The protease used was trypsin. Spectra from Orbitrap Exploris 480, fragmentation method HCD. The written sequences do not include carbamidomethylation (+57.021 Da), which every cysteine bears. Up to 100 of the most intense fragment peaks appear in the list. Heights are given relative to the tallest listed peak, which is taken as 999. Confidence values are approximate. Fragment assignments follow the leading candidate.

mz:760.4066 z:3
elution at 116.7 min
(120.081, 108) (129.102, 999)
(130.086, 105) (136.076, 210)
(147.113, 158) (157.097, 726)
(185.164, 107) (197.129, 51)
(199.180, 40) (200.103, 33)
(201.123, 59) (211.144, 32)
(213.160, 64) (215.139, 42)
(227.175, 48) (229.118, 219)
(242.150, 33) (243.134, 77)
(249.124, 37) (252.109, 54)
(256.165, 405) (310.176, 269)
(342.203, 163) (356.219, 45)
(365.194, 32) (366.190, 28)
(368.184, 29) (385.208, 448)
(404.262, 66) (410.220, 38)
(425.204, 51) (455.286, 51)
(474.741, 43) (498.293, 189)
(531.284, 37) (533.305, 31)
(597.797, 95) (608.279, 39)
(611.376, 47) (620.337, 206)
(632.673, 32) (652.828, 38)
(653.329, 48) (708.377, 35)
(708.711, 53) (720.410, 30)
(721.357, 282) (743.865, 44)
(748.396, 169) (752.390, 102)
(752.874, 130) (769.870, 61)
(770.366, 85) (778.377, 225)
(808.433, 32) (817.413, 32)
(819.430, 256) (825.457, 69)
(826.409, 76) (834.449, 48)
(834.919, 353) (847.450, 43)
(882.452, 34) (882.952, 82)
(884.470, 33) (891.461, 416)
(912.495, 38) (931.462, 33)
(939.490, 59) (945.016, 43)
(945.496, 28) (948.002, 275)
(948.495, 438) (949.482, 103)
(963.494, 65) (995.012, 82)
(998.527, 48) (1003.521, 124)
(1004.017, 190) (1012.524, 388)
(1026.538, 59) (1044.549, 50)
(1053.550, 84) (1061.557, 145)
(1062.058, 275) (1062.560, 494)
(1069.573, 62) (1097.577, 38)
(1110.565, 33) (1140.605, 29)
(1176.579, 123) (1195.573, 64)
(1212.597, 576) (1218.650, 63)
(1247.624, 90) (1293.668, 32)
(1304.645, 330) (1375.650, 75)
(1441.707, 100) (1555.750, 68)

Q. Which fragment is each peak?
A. 147.113: y(1), 404.262: y(3), 533.305: y(4), 620.337: y(5), 748.396: y(6), 819.430: y(7), 410.220: y(7)^2, 474.741: y(8)^2, 1061.557: y(9), 531.284: y(9)^2, 1176.579: y(10), 1247.624: y(11), 1304.645: y(12), 652.828: y(12)^2, 1441.707: y(13), 721.357: y(13)^2, 1555.750: y(14), 778.377: y(14)^2, 834.919: y(15)^2, 891.461: y(16)^2, 948.002: y(17)^2, 1012.524: y(18)^2, 1062.058: y(19)^2, 708.377: y(19)^3, 157.097: b(1), 256.165: b(2), 385.208: b(3), 498.293: b(4), 611.376: b(5), 1218.650: b(11), 130.086: y(1)-NH3, 366.190: y(6)-NH3^2, 769.870: y(14)-NH3^2, 826.409: y(15)-NH3^2, 882.452: y(16)-H2O^2, 882.952: y(16)-NH3^2, 939.490: y(17)-NH3^2, 1003.521: y(18)-H2O^2, 1004.017: y(18)-NH3^2, 1053.550: y(19)-NH3^2, 129.102: a(1), 199.180: internal IL-CO, 200.103: internal AQ, 201.123: internal VE-CO, 215.139: internal EI-CO, 227.175: internal IL, 229.118: internal VE, 243.134: internal EI, 252.109: internal NH, 342.203: internal VEI, 356.219: internal EIL, 365.194: internal LNH, 455.286: internal VEIL, 653.329: y(12)^2+i, 708.711: y(19)^3+i, 770.366: y(14)-NH3^2+i, 948.495: y(17)^2+i, 1062.560: y(19)^2+i

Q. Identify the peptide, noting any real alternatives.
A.
* (+43.01)-IVEILLNHGADIEAQSERTK (85%)